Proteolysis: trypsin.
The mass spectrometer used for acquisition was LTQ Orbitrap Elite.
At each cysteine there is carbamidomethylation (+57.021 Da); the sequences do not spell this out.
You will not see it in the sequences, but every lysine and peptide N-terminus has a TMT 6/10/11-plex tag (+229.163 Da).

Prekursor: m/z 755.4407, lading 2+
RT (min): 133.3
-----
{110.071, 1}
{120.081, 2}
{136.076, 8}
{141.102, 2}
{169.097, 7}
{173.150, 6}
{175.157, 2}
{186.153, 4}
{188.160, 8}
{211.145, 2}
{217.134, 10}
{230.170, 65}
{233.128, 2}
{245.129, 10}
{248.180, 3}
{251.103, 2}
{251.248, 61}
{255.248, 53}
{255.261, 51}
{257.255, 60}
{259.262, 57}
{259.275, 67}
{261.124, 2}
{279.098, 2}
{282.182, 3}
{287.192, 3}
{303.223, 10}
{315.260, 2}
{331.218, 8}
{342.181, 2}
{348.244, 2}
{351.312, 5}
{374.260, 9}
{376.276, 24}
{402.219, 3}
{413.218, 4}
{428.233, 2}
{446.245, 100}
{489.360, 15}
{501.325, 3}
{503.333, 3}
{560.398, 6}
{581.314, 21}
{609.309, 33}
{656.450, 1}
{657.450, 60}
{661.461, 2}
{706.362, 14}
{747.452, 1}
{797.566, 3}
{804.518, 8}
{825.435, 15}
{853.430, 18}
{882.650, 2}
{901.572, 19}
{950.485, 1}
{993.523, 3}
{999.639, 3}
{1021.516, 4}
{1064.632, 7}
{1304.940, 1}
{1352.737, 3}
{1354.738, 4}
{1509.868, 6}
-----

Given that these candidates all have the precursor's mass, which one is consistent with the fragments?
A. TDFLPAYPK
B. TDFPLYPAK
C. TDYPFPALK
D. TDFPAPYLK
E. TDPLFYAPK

TDYPFPALK, option C.

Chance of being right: 99%
Explained peaks: Imm-F (120.081), Imm-Y (136.076), whole tag (230.170), internal-PAL (282.182), a1 (303.223), b1 (331.218), internal-PFP (342.181), y1 (376.276), internal-PFPA (413.218), b2-H2O (428.233), b2 (446.245), y2 (489.360), y3 (560.398), a3 (581.314), b3 (609.309), y4 (657.450), b4 (706.362), y5 (804.518), a5 (825.435), b5 (853.430), y6 (901.572), b6 (950.485), a7 (993.523), b7 (1021.516), y7 (1064.632), parent (1509.868)